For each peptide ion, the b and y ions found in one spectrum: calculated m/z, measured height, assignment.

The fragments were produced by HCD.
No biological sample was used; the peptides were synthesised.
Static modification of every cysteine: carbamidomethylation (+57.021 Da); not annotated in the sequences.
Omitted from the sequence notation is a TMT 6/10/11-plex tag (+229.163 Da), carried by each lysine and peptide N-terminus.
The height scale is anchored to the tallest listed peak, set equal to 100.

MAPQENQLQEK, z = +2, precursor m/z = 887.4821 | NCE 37
#1 361.211 100 "b1"
#2 376.276 45 "y1"
#3 432.248 96 "b2"
#4 505.318 31 "y2"
#5 529.301 4 "b3"
#6 633.377 40 "y3"
#7 657.359 16 "b4"
#8 671.862 7 "y9(2+)"
#9 707.380 1 "y10(2+)"
#10 746.461 25 "y4"
#11 786.402 17 "b5"
#12 874.520 12 "y5"
#13 900.445 13 "b6"
#14 988.562 19 "y6"
#15 1028.503 20 "b7"
#16 1117.605 14 "y7"
#17 1141.587 12 "b8"
#18 1245.664 6 "y8"
#19 1269.646 9 "b9"
#20 1342.716 45 "y9"
#21 1398.688 8 "b10"
#22 1413.754 17 "y10"

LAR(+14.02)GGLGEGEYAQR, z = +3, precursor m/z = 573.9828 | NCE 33
#1 175.119 58 "y1"
#2 292.708 12 "b3(2+)"
#3 303.178 5 "y2"
#4 321.218 4 "b4(2+)"
#5 343.254 5 "b1"
#6 349.729 3 "b5(2+)"
#7 374.215 10 "y3"
#8 406.271 4 "b6(2+)"
#9 414.291 5 "b2"
#10 434.782 5 "b7(2+)"
#11 499.303 32 "b8(2+)"
#12 527.814 11 "b9(2+)"
#13 537.278 32 "y4"
#14 592.335 100 "b10(2+)"
#15 666.321 4 "y5"
#16 673.867 44 "b11(2+)"
#17 689.347 6 "y13(2+)"
#18 709.385 38 "b12(2+)"
#19 723.342 26 "y6"
#20 773.415 25 "b13(2+)"
#21 852.385 5 "y7"
#22 909.406 13 "y8"
#23 1022.490 2 "y9"
#24 1079.512 2 "y10"
#25 1136.533 3 "y11"
#26 1183.663 2 "b10"

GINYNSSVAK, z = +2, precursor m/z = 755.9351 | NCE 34
#1 287.192 52 "b1"
#2 376.276 100 "y1"
#3 400.276 59 "b2"
#4 447.313 79 "y2"
#5 514.319 57 "b3"
#6 546.381 27 "y3"
#7 633.413 32 "y4"
#8 677.382 40 "b4"
#9 720.445 51 "y5"
#10 791.425 50 "b5"
#11 834.488 50 "y6"
#12 878.457 19 "b6"
#13 965.489 35 "b7"
#14 997.552 27 "y7"
#15 1064.557 41 "b8"
#16 1111.594 41 "y8"
#17 1135.594 29 "b9"
#18 1224.679 12 "y9"

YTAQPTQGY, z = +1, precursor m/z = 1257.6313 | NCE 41
#1 182.081 7 "y1"
#2 239.103 2 "y2"
#3 367.161 2 "y3"
#4 393.234 75 "b1"
#5 494.281 100 "b2"
#6 565.318 51 "b3"
#7 693.377 27 "b4"

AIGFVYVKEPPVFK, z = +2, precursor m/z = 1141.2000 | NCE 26
#1 301.207 6 "b1"
#2 376.276 25 "y1"
#3 414.291 11 "b2"
#4 471.313 5 "b3"
#5 523.344 16 "y2"
#6 618.381 10 "b4"
#7 701.447 7 "y8(2+)"
#8 717.450 24 "b5"
#9 719.465 7 "y4"
#10 733.445 8 "b9(2+)"
#11 782.979 9 "y9(2+)"
#12 816.518 100 "y5"
#13 880.513 16 "b6"
#14 945.561 13 "y6"
#15 953.566 7 "b13(2+)"
#16 979.581 17 "b7"
#17 991.100 10 "y13(2+)"
#18 1302.819 11 "y7"
#19 1336.839 12 "b8"
#20 1465.882 28 "b9"

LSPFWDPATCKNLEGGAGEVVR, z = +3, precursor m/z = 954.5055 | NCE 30
#1 175.119 9 "y1"
#2 343.254 15 "b1"
#3 373.256 4 "y3"
#4 430.286 17 "b2"
#5 630.357 1 "y6"
#6 674.407 4 "b4"
#7 729.417 2 "y12(2+)"
#8 744.400 7 "y8"
#9 859.956 4 "y14(2+)"
#10 860.487 4 "b5"
#11 873.442 4 "y9"
#12 881.474 4 "b11(2+)"
#13 944.001 100 "y16(2+)"
#14 975.514 56 "b6"
#15 986.527 2 "y10"
#16 995.037 2 "b13(2+)"
#17 1001.515 2 "y17(2+)"
#18 1059.558 6 "b14(2+)"
#19 1094.555 2 "y18(2+)"
#20 1100.569 2 "y11"
#21 1143.604 4 "b8"
#22 1216.615 14 "y20(2+)"
#23 1245.130 5 "b19(2+)"
#24 1260.131 15 "y21(2+)"
#25 1294.665 2 "b20(2+)"
#26 1344.199 5 "b21(2+)"

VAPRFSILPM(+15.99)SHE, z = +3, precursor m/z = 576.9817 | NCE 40
#1 148.060 5 "y1"
#2 285.119 43 "y2"
#3 327.218 10 "b4(2+)"
#4 329.239 9 "b1"
#5 372.151 15 "y3"
#6 400.276 17 "b2"
#7 400.753 2 "b5(2+)"
#8 444.269 9 "b6(2+)"
#9 500.811 41 "b7(2+)"
#10 557.353 100 "b8(2+)"
#11 605.879 44 "b9(2+)"
#12 616.240 9 "y5"
#13 665.335 3 "y11(2+)"
#14 679.397 19 "b10(2+)"
#15 722.913 6 "b11(2+)"
#16 729.324 2 "y6"
#17 1000.614 4 "b7"
#18 1113.698 9 "b8"

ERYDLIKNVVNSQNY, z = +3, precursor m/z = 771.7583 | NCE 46
#1 182.081 26 "y1"
#2 258.161 24 "b2(2+)"
#3 296.124 7 "y2"
#4 339.692 4 "b3(2+)"
#5 359.213 20 "b1"
#6 397.206 100 "b4(2+)"
#7 453.748 9 "b5(2+)"
#8 510.290 5 "b6(2+)"
#9 515.314 10 "b2"
#10 678.377 4 "b3"
#11 688.919 10 "b7(2+)"
#12 745.940 35 "b8(2+)"
#13 793.404 34 "b4"
#14 795.474 6 "b9(2+)"
#15 845.009 2 "b10(2+)"
#16 902.030 2 "b11(2+)"
#17 906.488 8 "b5"
#18 1019.572 8 "b6"

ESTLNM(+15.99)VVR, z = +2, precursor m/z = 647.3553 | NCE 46
#1 175.119 100 "y1"
#2 274.187 15 "y2"
#3 359.213 40 "b1"
#4 373.256 17 "y3"
#5 446.245 27 "b2"
#6 547.292 78 "b3"
#7 660.377 59 "b4"
#8 747.418 6 "y6"
#9 774.419 80 "b5"
#10 921.455 2 "b6"